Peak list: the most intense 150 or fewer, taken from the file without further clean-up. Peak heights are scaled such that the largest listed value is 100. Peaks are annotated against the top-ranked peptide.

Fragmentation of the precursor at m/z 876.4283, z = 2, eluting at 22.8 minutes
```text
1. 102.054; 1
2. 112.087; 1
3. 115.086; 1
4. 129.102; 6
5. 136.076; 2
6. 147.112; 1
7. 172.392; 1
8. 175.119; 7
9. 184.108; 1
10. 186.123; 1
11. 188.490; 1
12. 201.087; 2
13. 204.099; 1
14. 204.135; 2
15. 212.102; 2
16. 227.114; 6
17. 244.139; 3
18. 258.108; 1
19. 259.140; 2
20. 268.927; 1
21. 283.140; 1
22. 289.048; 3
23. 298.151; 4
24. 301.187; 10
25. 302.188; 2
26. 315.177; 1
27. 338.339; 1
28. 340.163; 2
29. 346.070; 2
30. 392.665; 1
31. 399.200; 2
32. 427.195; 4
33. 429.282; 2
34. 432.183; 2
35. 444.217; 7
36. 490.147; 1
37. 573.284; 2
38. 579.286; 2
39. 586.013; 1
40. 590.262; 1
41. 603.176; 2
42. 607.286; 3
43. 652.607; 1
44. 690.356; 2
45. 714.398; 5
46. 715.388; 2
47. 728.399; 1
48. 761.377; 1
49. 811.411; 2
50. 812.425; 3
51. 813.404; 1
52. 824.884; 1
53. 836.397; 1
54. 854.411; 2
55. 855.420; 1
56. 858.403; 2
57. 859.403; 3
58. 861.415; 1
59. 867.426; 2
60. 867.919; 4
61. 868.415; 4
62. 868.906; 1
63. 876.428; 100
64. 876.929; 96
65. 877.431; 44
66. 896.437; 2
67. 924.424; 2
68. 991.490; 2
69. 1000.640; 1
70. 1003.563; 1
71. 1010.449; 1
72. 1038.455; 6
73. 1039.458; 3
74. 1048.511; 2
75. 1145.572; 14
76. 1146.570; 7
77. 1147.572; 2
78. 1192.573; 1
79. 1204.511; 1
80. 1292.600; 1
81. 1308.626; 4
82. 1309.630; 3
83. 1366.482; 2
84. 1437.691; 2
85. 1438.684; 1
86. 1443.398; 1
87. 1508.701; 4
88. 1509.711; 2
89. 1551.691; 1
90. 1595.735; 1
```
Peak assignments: 102.05 immonium E | 112.09 immonium R-NH3 | 136.08 immonium Y | 175.12 y1 | 184.11 int(NP-CO) | 201.09 int(AE) | 212.10 int(NP) | 227.11 b2-NH3 | 244.14 b2 | 259.14 y2-NH3 | 283.14 int(PNA) | 298.15 b3-NH3 | 315.18 b3 | 340.16 int(PNAG) | 427.20 b4-NH3 | 432.18 int(PGYN) | 444.22 b4 | 573.28 y11++ | 579.29 a5 | 590.26 b5-NH3 | 607.29 b5 | 811.41 y8-NH3 | 867.43 precursor-H2O++ | 867.92 precursor-NH3++ | 868.42 precursor-NH3++ M+1 | 924.42 b8 | 991.49 y9 | 1038.46 b9 | 1039.46 b9 M+1 | 1048.51 y10 | 1145.57 y11 | 1146.57 y11 M+1 | 1147.57 y11 M+2 | 1308.63 y12 | 1309.63 y12 M+1 | 1437.69 y13 | 1438.68 y13 M+1 | 1508.70 y14 | 1509.71 y14 M+1
Proposed sequence: SRAEYPGYNPNAGVTR
How sure: 99%
Molecular formula: C75H114N24O25 | Share of listed intensity explained: 27% | Cleavages seen: 9 of 15 | Residues the ladder does not order: S1-R2, P10-T15

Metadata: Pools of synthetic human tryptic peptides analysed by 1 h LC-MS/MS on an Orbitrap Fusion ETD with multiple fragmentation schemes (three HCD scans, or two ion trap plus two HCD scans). Conditions of this sample: run type: standard. Frag. method: HCD. The sample consists of synthetic peptides.